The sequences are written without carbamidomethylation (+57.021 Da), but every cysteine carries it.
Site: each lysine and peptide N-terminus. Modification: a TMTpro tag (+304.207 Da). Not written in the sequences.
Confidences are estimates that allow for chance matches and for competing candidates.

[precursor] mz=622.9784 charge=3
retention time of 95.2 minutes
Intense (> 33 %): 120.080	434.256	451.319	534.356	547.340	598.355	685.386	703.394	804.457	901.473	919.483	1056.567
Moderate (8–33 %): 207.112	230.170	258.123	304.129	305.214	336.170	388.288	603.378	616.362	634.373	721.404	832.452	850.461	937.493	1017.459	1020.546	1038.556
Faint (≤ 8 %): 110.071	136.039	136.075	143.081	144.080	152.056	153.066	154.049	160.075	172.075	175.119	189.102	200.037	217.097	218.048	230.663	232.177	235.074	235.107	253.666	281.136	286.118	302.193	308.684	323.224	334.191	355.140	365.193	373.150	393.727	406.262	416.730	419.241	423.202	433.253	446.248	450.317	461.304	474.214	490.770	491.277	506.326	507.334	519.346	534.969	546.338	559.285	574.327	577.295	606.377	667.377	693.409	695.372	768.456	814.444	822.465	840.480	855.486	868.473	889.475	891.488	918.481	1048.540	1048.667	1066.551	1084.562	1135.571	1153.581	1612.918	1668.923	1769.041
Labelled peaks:
- Imm-F, 120.080
- SF-CO internal, 207.112
- SF-H2O internal, 217.097
- SM(ox) internal, 235.074
- SF internal, 235.107
- tag ion, 305.214
- y3-H2O²⁺, 334.191
- a1, 406.262
- y4²⁺, 416.730
- b1, 434.256
- y1, 451.319
- a2, 519.346
- y2-CH4SO, 534.356
- b2, 547.340
- y2, 598.355
- a3, 606.377
- b3-H2O, 616.362
- b3, 634.373
- y3-H2O, 667.377
- y3, 685.386
- a4, 693.409
- b4-H2O, 703.394
- b4, 721.404
- y4-CH4SO, 768.456
- y4-H2O, 814.444
- y4, 832.452
- a5, 840.480
- b5-H2O, 850.461
- b5, 868.473
- y5-H3PO4, 901.473
- b6-H3PO4, 937.493
- b6-H2O, 1017.459
- y6-H3PO4, 1048.540
- b7-H3PO4, 1084.562
- y7-H3PO4, 1135.571
Candidate: ELSSFS(ph)FSM(ox)K
Estimated probability: 75%
Alternatives: ELSS(ph)FSFSM(ox)K (prob. 15%); ELS(ph)SFSFSM(ox)K (prob. 10%)
These differ only in where the modification sits.
From protein: Rho GTPase-activating protein 7 (Dlc1, Q9R0Z9) | Location: 209-218 | Taxon: Mus musculus | Observed mass: 1865.913 Da

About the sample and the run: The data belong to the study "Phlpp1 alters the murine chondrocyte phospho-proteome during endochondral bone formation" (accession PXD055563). The sample material stems from Mus musculus. The sample: material: chondrocytes; extract: phosphopeptide enriched (Fe-NTA); fraction: 02. Proteins were digested with trypsin. Note that the instrument was Orbitrap Fusion Lumos.